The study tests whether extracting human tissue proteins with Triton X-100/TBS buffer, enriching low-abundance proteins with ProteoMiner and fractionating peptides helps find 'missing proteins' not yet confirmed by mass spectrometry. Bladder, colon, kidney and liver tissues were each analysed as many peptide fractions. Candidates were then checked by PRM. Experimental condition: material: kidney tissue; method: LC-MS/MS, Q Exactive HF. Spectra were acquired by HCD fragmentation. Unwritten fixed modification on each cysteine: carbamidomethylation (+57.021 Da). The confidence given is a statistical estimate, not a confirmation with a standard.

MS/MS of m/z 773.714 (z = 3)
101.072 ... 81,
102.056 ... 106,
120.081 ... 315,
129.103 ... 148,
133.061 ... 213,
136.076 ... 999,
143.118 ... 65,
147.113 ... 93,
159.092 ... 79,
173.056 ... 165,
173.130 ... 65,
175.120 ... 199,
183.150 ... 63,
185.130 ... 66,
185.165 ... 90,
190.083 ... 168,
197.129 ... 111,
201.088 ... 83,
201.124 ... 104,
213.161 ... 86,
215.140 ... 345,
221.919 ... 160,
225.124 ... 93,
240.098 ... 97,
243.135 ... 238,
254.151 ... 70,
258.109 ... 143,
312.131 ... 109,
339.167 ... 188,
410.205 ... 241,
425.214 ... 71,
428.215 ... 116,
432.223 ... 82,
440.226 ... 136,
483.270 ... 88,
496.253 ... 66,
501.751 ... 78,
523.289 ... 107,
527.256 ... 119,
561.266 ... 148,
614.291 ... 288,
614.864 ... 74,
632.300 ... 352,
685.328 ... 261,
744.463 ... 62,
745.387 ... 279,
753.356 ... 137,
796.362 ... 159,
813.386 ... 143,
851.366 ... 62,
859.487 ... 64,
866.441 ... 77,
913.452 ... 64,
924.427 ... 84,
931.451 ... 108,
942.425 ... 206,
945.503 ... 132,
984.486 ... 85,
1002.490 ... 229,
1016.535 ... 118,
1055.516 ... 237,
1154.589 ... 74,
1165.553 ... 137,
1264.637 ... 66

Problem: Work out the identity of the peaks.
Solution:
133.06	y1
190.08	y2
440.23	y4
527.26	y5
614.29	y6
685.33	y7
813.39	y8
942.43	y9
1055.52	y10
1154.59	y11
243.14	b2
428.22	b5
931.45	b10
1002.49	b11
1165.55	b12
173.06	y2-NH3
796.36	y8-NH3
924.43	y9-H2O
225.12	b2-H2O
339.17	b4-H2O
410.21	b5-H2O
523.29	b6-H2O
913.45	b10-H2O
984.49	b11-H2O
102.06	a1
215.14	a2
185.13	internal-AI
185.17	internal-VL-CO
213.16	internal-VL
240.10	internal-EQ-H2O
258.11	internal-EQ
312.13	internal-SSH
425.21	internal-SSHI
101.07	Q immonium
120.08	F immonium
136.08	Y immonium

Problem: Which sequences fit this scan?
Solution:
  ELGGAIDFGAAYVLEQASSHIGN (99%)

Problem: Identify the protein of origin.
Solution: Atlastin-3 (ATL3, Q6DD88), residues 498 to 520.

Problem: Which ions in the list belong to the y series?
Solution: y1, y2, y4, y5, y6, y7, y8, y9, y10 and y11.

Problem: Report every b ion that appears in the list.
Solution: b2, b5, b10, b11 and b12.